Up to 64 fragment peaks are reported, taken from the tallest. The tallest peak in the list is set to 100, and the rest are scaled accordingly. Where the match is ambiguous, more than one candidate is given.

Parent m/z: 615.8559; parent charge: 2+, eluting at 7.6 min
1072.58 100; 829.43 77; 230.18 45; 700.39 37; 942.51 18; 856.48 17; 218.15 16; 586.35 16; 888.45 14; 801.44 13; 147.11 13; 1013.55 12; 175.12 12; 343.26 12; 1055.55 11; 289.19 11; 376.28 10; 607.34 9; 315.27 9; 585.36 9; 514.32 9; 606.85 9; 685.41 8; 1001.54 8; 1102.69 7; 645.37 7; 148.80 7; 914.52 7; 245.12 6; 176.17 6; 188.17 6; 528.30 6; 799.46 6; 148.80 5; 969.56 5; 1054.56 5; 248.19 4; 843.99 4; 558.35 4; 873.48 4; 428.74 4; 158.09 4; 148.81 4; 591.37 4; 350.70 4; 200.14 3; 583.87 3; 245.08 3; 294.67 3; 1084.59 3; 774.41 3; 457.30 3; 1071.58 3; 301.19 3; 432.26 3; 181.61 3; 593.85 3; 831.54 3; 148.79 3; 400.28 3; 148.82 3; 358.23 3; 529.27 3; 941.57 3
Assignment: [+229.1629]-INEVNGISR
Estimated confidence: 0.99
Modified residues: a TMT 6/10/11-plex tag on the N-terminus | Calculated mass: 1229.6931 Da | Precursor mass error: +3.4 ppm | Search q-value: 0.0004 | From protein: GMP synthase [glutamine-hydrolyzing] (guaA, P64295) | Protein positions: 501-509 | Taxon: Escherichia coli | Precursor neutral mass: 1229.697 Da | Termini: one end was not made by the enzyme | Order not fixed by the main ion series: none
Assignments:
y1-NH3	158.09
y1	175.12
y2-NH3	245.12
a1	315.27
b1	343.26
y4	432.26
b2	457.30
y5-H2O	528.30
y5-NH3	529.27
a3	558.35
b3	586.35
p-H2O++	606.85
p-NH3++	607.34
y6	645.37
b4	685.41
y7	774.41
b5	799.46
b6	856.48
y8	888.45
a7	941.57
b7	969.56

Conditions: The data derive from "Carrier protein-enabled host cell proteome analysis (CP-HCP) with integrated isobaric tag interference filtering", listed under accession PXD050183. Sample: Escherichia coli. Conditions of this sample: strain: DH5-alpha; material: cell lysate digest; medium: LB broth. The peptides result from digestion with trypsin. How were the spectra acquired? On Orbitrap Fusion, using HCD.